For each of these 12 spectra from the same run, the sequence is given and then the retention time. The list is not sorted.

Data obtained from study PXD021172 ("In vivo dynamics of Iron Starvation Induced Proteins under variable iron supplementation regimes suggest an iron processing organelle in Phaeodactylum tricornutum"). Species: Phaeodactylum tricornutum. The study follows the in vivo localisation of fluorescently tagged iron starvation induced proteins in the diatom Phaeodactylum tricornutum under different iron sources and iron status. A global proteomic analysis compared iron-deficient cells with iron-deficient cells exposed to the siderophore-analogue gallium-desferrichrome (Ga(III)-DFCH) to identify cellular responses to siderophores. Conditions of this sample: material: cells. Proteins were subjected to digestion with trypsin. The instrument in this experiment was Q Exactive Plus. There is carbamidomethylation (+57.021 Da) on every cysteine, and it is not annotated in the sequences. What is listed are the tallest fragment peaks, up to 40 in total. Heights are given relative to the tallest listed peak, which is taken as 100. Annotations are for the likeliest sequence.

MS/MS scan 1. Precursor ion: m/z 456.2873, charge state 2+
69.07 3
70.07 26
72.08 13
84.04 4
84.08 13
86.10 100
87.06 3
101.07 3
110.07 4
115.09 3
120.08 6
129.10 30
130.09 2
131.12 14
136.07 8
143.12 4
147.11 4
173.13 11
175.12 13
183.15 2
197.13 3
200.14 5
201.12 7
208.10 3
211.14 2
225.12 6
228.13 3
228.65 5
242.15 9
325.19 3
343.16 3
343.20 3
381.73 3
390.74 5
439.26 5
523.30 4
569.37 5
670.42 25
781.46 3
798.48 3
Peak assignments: imm P at 70.07, imm Q-NH3 at 84.04, imm L/I at 86.10, imm Q at 101.07, y1 at 175.12, internal LP-CO at 183.15, internal LP at 211.14, b2-NH3 at 225.12, y4++ at 228.65, b2 at 242.15, b3-H2O at 325.19, b3 at 343.20, y7-H2O++ at 390.74, y4-NH3 at 439.26, y5 at 569.37, y6 at 670.42, y7-NH3 at 781.46, y7 at 798.48
Interpretation: IQTLPLAR, 0.99
Eluted at 34.8 min

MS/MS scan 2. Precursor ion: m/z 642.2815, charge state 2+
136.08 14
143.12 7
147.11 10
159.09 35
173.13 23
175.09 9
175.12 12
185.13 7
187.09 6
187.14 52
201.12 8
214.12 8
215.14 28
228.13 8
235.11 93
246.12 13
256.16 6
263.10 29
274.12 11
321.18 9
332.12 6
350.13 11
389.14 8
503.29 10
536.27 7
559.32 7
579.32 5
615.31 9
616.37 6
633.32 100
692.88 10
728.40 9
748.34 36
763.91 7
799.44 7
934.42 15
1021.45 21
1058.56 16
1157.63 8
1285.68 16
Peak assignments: y1 at 147.11, imm W at 159.09, a2 at 235.11, internal SW-CO at 246.12, b2 at 263.10, internal SW at 274.12, y3 at 321.18, b3-H2O at 332.12, b3 at 350.13, internal SWD at 389.14, y5 at 536.27, y6-H2O at 615.31, y6 at 633.32, y7 at 748.34, y8 at 934.42, y9 at 1021.45
Interpretation: DFSWDPSQSSK, 0.99
Eluted at 46.9 min

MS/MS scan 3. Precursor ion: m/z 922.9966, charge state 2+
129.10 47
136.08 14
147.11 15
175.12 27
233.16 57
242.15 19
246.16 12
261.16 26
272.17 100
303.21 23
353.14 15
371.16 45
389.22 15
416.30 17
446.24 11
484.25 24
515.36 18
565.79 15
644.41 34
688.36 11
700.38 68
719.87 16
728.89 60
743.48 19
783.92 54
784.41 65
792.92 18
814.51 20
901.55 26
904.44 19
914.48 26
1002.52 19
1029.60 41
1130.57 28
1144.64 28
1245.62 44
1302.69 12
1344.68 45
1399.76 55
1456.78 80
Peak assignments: y1-H2O at 129.10, y1 at 147.11, a2 at 233.16, internal LQ at 242.15, b2 at 261.16, y2 at 303.21, b3 at 389.22, y3 at 416.30, b4 at 446.24, y4 at 515.36, y5 at 644.41, y13++ at 700.38, y14-H2O++ at 719.87, y14++ at 728.89, y6 at 743.48, y15-H2O++ at 783.92, y15-NH3++ at 784.41, y15++ at 792.92, y7 at 814.51, y8 at 901.55, precursor-NH3++ at 914.48, y9 at 1029.60, y10 at 1144.64, y12 at 1302.69, y13 at 1399.76, y14 at 1456.78
Interpretation: FLQGPGTDQSAVEVIRK, 0.99
Eluted at 38.1 min

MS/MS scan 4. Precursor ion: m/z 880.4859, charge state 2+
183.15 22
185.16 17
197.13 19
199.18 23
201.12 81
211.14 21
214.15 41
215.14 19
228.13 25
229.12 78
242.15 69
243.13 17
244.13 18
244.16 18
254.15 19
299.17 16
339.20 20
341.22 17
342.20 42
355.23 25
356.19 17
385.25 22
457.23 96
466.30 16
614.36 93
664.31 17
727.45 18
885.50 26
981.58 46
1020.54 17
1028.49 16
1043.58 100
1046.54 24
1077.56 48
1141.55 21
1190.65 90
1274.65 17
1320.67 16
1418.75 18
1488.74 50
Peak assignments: internal LP-CO at 183.15, a2 at 201.12, internal LP at 211.14, b2 at 229.12, b3 at 342.20, b4 at 457.23, y6 at 614.36, y7 at 727.45, y9 at 885.50, y11 at 1043.58, y12 at 1190.65, y14 at 1418.75
Interpretation: DILDIFGTSALPSAALR, 0.99
Eluted at 87.3 min

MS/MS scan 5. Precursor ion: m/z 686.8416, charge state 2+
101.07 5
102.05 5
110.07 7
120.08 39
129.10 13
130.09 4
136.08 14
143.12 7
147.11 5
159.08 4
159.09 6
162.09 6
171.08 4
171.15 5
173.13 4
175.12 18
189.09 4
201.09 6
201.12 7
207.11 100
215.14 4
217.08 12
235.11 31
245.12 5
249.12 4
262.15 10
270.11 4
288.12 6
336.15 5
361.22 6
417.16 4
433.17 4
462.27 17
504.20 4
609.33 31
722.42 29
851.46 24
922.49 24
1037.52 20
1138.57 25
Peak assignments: imm E at 102.05, imm F at 120.08, internal TV-CO at 173.13, y1 at 175.12, internal TD-CO at 189.09, internal AE at 201.09, internal TV at 201.12, a2 at 207.11, internal TD at 217.08, b2 at 235.11, y2-NH3 at 245.12, internal FT at 249.12, y2 at 262.15, internal TDA-H2O at 270.11, internal TDA at 288.12, b3 at 336.15, y3 at 361.22, internal TDAE at 417.16, b4-H2O at 433.17, y4 at 462.27, b5-H2O at 504.20, y5 at 609.33, y6 at 722.42, y7 at 851.46, y8 at 922.49, y9 at 1037.52, y10 at 1138.57
Interpretation: SFTDAELFTVSR, 0.99
Eluted at 56.8 min

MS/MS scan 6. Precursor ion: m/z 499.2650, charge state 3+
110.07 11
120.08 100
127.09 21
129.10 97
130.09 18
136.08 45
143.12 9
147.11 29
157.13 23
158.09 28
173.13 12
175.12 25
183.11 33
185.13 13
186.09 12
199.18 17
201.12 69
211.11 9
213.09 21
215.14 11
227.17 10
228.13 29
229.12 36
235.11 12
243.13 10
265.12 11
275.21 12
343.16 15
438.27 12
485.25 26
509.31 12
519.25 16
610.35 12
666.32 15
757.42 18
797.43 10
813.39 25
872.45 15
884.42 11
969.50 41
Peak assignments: imm F at 120.08, y1-H2O at 129.10, y1-NH3 at 130.09, imm Y at 136.08, y1 at 147.11, internal NA-CO at 158.09, internal NA at 186.09, a2 at 201.12, b2-H2O at 211.11, internal PD at 213.09, internal IN at 228.13, b2 at 229.12, internal AY at 235.11, y2 at 275.21, internal DIN at 343.16, y3 at 438.27, y8++ at 485.25, y4 at 509.31, y5 at 610.35, y6 at 757.42, y7 at 872.45, y8 at 969.50
Interpretation: LDINAPDFTAYKK, 0.99
Eluted at 44.3 min

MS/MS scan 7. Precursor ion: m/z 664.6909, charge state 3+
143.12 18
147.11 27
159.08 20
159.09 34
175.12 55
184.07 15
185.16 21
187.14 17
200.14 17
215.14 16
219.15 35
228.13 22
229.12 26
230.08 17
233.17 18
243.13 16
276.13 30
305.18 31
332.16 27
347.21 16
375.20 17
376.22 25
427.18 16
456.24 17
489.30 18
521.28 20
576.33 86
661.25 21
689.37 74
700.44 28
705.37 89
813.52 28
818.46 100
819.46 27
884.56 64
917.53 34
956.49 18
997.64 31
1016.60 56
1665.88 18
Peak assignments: y1 at 147.11, internal AS at 159.08, y2-H2O at 200.14, internal AGV at 228.13, internal LE at 243.13, b3 at 276.13, y3 at 305.18, a4 at 347.21, b4 at 375.20, y4 at 376.22, y5 at 489.30, y6 at 576.33, y7 at 705.37, y8 at 818.46, y9 at 917.53, y10 at 1016.60
Interpretation: AGFVMGEGAGVVVLESLASAK, 0.90
Eluted at 79.2 min

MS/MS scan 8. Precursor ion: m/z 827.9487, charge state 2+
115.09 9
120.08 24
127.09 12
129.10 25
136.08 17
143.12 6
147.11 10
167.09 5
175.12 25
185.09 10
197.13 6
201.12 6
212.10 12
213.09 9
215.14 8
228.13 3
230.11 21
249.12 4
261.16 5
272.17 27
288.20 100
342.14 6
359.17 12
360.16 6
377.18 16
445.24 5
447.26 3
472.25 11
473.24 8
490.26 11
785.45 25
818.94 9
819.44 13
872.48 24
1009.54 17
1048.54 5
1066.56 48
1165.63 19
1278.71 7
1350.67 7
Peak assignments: imm F at 120.08, y1 at 175.12, internal SP at 185.09, internal TL-H2O at 197.13, b2-H2O at 212.10, b2-NH3 at 213.09, internal TL at 215.14, b2 at 230.11, internal TF at 249.12, internal FL at 261.16, y2 at 288.20, b3-H2O at 359.17, b3-NH3 at 360.16, b3 at 377.18, b4-H2O at 472.25, b4-NH3 at 473.24, b4 at 490.26, y7 at 785.45, precursor-H2O++ at 818.94, precursor-NH3++ at 819.44, y8 at 872.48, y9 at 1009.54, y10 at 1066.56, y11 at 1165.63, y12 at 1278.71, b13-NH3 at 1350.67
Interpretation: QTFLVGHSPTLADIR, 0.99
Eluted at 46.8 min

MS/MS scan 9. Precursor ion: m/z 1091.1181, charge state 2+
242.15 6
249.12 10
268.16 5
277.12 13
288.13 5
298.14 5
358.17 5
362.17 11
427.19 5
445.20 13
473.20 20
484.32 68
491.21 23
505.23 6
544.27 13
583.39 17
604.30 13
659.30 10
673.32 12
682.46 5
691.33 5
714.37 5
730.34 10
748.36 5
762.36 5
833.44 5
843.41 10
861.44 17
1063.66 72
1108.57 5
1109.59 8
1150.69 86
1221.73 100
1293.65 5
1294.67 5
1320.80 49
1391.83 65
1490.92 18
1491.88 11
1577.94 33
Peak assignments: internal AVA at 242.15, a2 at 249.12, b2 at 277.12, internal FVD at 362.17, b4-H2O at 473.20, y4 at 484.32, b4 at 491.21, y5 at 583.39, b5 at 604.30, b6-H2O at 673.32, y6 at 682.46, b6 at 691.33, a8 at 833.44, b8-H2O at 843.41, b8 at 861.44, y10 at 1063.66, y11 at 1150.69, y12 at 1221.73, y13 at 1320.80, y14 at 1391.83, y15 at 1490.92, y16 at 1577.94
Interpretation: EFVDISVAVASPNGLVVPVLR, 0.99
Eluted at 81.5 min

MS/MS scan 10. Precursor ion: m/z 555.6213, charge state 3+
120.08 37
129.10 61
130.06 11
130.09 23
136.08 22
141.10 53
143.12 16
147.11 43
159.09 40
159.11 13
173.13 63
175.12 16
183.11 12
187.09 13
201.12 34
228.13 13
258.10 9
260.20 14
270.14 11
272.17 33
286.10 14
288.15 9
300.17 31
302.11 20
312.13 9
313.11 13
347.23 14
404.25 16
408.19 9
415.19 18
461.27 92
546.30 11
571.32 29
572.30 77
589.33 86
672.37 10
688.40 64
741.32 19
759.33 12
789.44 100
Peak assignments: y1-H2O at 129.10, y1-NH3 at 130.09, y1 at 147.11, imm W at 159.09, internal VT-CO at 173.13, internal VT-H2O at 183.11, internal VT at 201.12, internal VQ at 228.13, y2 at 260.20, a2 at 272.17, b2 at 300.17, internal WD at 302.11, y3 at 347.23, y4 at 404.25, b3 at 415.19, y5 at 461.27, y6-H2O at 571.32, y6-NH3 at 572.30, y6 at 589.33, y7 at 688.40, b7-H2O at 759.33, y8 at 789.44
Interpretation: IWDSTSSVTVQGGSLK, 0.99
Eluted at 43.1 min

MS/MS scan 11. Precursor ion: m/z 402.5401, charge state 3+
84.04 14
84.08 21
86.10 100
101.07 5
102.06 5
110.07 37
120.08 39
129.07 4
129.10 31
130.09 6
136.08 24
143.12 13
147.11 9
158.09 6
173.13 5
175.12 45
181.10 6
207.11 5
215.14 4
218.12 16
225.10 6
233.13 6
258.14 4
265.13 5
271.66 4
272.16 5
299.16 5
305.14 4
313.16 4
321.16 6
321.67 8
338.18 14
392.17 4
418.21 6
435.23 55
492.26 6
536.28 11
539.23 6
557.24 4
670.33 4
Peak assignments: imm Q-NH3 at 84.04, imm L/I at 86.10, imm Q at 101.07, imm H at 110.07, imm F at 120.08, imm Y at 136.08, a2 at 158.09, y1 at 175.12, internal LT at 215.14, y3++ at 218.12, internal HS at 225.10, b3-H2O at 305.14, y2-NH3 at 321.16, y2 at 338.18, b4-H2O at 392.17, y3-NH3 at 418.21, y3 at 435.23, y4 at 536.28, b5-H2O at 539.23, b5 at 557.24, b6 at 670.33
Interpretation: GQHSFLTPYR, 0.99
Eluted at 27.1 min

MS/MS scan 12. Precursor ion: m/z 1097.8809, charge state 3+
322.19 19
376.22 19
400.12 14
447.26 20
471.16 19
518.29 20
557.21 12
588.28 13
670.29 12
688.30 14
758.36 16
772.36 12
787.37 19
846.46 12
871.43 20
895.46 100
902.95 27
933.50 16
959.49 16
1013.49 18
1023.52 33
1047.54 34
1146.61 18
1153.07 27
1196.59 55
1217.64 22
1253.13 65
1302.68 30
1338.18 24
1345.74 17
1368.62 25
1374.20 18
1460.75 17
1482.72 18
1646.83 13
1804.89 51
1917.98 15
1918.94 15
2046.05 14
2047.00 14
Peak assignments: y4 at 376.22, y5 at 447.26, y6 at 518.29, b7-H2O at 670.29, b7 at 688.30, b8 at 787.37, y10 at 846.46, y20++ at 902.95, y11 at 933.50, y21++ at 959.49, y23++ at 1023.52, y12 at 1047.54, y13 at 1146.61, y25++ at 1153.07, y26++ at 1196.59, y14 at 1217.64, y27++ at 1253.13, y28++ at 1302.68, y29++ at 1338.18, y15 at 1345.74, y16 at 1460.75, y18 at 1646.83, y20 at 1804.89, y21 at 1917.98, y23 at 2046.05
Interpretation: LSQGCAAVISCVGAIGTADDKAVNSGTGLAASAAK, 0.99
Eluted at 53.7 min